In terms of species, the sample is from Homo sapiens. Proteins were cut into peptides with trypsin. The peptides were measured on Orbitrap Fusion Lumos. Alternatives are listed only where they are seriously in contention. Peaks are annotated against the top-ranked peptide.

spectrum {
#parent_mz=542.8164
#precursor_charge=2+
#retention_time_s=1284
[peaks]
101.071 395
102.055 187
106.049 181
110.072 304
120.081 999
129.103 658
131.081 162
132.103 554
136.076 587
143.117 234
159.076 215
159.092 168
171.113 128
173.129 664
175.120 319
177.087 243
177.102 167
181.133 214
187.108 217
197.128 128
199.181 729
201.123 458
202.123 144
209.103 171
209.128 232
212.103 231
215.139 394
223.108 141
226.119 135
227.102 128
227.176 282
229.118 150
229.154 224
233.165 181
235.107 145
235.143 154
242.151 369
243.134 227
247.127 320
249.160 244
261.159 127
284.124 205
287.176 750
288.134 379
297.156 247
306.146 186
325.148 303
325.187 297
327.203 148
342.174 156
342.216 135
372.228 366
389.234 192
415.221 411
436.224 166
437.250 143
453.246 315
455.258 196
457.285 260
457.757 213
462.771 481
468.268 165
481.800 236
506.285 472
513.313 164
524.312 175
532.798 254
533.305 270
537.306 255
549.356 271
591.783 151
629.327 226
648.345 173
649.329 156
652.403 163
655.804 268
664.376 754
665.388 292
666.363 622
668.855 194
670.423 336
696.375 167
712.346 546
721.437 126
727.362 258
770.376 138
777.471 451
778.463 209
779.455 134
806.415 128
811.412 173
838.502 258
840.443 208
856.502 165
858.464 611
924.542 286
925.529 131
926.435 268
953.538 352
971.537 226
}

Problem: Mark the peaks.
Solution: 132.10: y1; 247.13: y2; 415.22: y4; 858.46: y8; 971.54: y9; 227.18: b2; 670.42: b6; 838.50: b8; 953.54: b9; 229.12: y2-H2O; 840.44: y8-H2O; 652.40: b6-H2O; 327.20: b6-NH3²⁺; 468.27: b9-H2O²⁺; 199.18: a2

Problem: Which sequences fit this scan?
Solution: ILDKSLPADI
Confidence: secure, 98%
Alternative assignments: none found